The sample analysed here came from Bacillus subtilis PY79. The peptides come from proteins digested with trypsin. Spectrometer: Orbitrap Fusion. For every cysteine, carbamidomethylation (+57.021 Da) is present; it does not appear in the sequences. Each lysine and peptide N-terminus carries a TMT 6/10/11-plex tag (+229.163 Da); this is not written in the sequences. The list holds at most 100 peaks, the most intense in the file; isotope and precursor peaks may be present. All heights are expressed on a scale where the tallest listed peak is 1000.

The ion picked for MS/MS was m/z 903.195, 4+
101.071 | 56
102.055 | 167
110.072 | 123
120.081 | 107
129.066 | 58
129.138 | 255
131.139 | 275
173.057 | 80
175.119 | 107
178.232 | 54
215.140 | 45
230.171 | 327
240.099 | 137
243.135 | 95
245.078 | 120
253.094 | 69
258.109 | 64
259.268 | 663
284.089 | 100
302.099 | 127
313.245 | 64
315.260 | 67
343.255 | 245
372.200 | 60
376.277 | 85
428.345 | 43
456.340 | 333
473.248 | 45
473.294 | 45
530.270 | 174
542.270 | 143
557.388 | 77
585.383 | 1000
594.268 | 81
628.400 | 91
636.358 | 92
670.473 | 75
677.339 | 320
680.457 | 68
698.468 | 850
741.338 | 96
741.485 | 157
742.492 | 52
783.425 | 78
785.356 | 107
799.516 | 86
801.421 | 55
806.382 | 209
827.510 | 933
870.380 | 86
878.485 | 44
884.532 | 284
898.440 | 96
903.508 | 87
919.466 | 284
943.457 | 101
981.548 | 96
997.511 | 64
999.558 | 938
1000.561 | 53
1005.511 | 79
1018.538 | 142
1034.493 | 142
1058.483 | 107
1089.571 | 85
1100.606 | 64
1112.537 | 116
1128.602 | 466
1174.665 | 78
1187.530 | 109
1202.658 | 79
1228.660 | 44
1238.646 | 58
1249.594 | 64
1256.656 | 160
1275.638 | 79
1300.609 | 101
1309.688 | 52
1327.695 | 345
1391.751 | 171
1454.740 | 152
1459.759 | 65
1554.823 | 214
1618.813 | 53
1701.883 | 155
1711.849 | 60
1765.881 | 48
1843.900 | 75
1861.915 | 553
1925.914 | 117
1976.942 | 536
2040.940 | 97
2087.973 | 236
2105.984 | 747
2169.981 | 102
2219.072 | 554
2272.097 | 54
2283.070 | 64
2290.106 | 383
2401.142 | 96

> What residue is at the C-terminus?
That is arginine (R).

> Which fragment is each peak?
585.38,b3
999.56,b7
827.51,b5
698.47,b4
2105.98,y16-CH4SO
2219.07,y17-CH4SO
1861.92,y14-CH4SO
1976.94,y15-CH4SO
1128.60,b8
2290.11,y18-CH4SO
1327.70,b10
456.34,b2
230.17,cleaved tag
677.34,y7-CH4SO
884.53,b6
919.47,y9-CH4SO
131.14,reporter ion
129.14,reporter ion
343.26,b1
1554.82,y12-CH4SO
806.38,y8-CH4SO
530.27,y6-CH4SO
1391.75,y11-CH4SO
102.06,E immonium
1256.66,b9
1701.88,y13-CH4SO
1034.49,y10-CH4SO
240.10,internal-EQ-H2O
302.10,internal-EGD
245.08,internal-DE
1925.91,y14
120.08,F immonium
175.12,y1
2169.98,y16
284.09,internal-EGD-H2O
2040.94,y15
741.34,y7
981.55,b7-H2O
243.14,internal-IE
636.36,internal-YKD
799.52,a5
870.38,y8
594.27,y6
173.06,internal-GD
783.43,internal-FYKD
557.39,a3
670.47,a4
680.46,b4-H2O
315.26,a1
1100.61,a8
2283.07,y17
258.11,internal-EQ
372.20,y4-CH4SO
1238.65,b9-H2O
101.07,Q immonium
1618.81,y12
1000.56,b7 iso1
1309.69,b10-H2O
1765.88,y13
215.14,internal-IE-CO
473.25,y5-CH4SO
473.29,internal-KD
1228.66,a9
428.35,a2

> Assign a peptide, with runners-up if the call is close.
LIELEGDEQALEDCFYKDLEFGTGGM[Oxidation]R (0.99)

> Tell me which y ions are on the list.
y1, y6, y7, y8, y12, y13, y14, y15, y16 and y17.

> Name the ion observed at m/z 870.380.
Ion: y8. m/z: 870.380. Corresponds to the last 8 residues (EFGTGGMR), charge 1+.